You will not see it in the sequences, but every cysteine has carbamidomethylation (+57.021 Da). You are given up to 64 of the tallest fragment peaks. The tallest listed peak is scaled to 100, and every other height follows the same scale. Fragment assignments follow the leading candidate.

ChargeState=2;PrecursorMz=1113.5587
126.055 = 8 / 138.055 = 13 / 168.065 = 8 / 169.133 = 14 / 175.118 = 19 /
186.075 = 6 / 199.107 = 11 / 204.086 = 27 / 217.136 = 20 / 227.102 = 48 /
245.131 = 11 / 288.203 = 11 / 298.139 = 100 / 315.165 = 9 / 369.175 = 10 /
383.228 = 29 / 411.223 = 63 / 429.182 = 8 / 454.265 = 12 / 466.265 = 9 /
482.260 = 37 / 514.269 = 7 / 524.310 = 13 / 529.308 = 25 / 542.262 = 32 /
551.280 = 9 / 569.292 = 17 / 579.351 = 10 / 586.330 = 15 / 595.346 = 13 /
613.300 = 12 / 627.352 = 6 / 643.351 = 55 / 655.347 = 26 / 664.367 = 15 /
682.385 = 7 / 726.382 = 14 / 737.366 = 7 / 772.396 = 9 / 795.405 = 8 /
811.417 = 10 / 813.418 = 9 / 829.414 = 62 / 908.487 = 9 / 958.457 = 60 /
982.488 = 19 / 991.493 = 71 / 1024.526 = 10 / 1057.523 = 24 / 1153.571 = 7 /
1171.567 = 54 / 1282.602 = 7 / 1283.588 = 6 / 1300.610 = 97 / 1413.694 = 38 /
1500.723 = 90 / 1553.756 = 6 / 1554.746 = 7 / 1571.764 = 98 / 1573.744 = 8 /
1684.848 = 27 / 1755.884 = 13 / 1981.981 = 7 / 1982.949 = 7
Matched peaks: 175.118 = y1, 288.203 = y2, 529.308 = y5, 586.330 = y6, 643.351 = y7, 772.396 = y8, 829.414 = y9, 958.457 = y10, 1057.523 = y11, 1171.567 = y12, 1300.610 = y13, 1413.694 = y14, 1500.723 = y15, 1571.764 = y16, 1684.848 = y17, 1755.884 = y18, 1981.981 = y20, 991.493 = y20^2+, 245.131 = b2, 542.262 = b5, 655.347 = b6, 726.382 = b7, 813.418 = b8, 1282.602 = y13-H2O, 1283.588 = y13-NH3, 1553.756 = y16-H2O, 1554.746 = y16-NH3, 982.488 = y20-H2O^2+, 795.405 = b8-H2O, 908.487 = b9-H2O, 217.136 = a2, 514.269 = a5, 627.352 = a6, 199.107 = PE-CO internal, 227.102 = PE internal, 298.139 = PEA internal, 411.223 = PEAI internal, 429.182 = MPEA internal, 482.260 = PEAIA internal, 569.292 = PEAIAS internal
Peptide call: LMPEAIASIENVEGEGGPGSLR - 0.99
Chemical formula: C94H156N26O34S
Calculated monoisotopic mass: 2225.0998 Da
Backbone bonds with an ion: 17 of 21
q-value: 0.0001
Protein: Bet v I/Major latex protein domain-containing protein (AXG93_4776s1200, A0A176VV36)
Neutral mass: 2225.103 Da
Order not shown by the fragments: L1-M2, P3-E4, P18-S20

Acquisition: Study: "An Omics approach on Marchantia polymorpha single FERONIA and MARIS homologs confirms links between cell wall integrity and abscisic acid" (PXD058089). Source organism: Marchantia polymorpha. Recorded for this sample: run type: fraction series; material: thallus with rhizoids; pooled conditions: Tak-1, Tak-2, Mpfer-1, Mpmri-1; extract: strong cation exchange fractionation; fraction: SCX fraction 7. Proteins were subjected to digestion with trypsin. Tandem mass spectra were obtained on Q Exactive Plus by means of HCD fragmentation.